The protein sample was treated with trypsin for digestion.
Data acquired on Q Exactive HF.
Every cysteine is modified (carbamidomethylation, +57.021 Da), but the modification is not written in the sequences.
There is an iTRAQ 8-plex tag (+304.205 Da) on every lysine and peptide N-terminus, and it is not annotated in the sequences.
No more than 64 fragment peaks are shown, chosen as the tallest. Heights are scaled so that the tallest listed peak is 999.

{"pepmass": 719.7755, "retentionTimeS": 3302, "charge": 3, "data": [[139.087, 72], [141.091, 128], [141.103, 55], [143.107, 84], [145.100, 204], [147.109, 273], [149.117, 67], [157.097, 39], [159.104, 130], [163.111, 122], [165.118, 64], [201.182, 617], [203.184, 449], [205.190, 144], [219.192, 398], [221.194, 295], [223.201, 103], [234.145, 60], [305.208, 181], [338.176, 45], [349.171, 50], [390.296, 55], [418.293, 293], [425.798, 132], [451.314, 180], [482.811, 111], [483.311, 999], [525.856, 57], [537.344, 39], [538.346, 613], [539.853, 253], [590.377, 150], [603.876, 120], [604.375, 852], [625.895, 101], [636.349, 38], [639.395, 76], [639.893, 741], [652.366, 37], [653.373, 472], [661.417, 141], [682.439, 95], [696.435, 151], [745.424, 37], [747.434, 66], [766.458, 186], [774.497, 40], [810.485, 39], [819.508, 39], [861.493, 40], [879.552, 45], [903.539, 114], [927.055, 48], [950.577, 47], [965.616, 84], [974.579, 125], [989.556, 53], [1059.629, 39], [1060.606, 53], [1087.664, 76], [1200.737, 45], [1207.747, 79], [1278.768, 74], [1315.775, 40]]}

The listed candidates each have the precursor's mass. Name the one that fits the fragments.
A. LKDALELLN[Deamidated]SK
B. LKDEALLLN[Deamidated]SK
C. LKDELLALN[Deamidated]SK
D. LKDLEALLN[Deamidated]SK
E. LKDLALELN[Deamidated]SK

Option D. The counts of b and y ions that match are 13 for A, 13 for B, 13 for C, 16 for D and 11 for E.

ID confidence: 99%
Interpreted peaks: y1 451.314 | y2 538.346 | y3 653.373 | y4 766.458 | y6 950.577 | b1 418.293 | b2++ 425.798 | b3 965.616 | b3++ 483.311 | b4++ 539.853 | b5 1207.747 | b5++ 604.375 | b6 1278.768 | b6++ 639.893 | b7++ 696.435 | b9++ 810.485 | y3-NH3 636.349 | a1 390.296 | KDL internal 661.417 | intact tag 305.208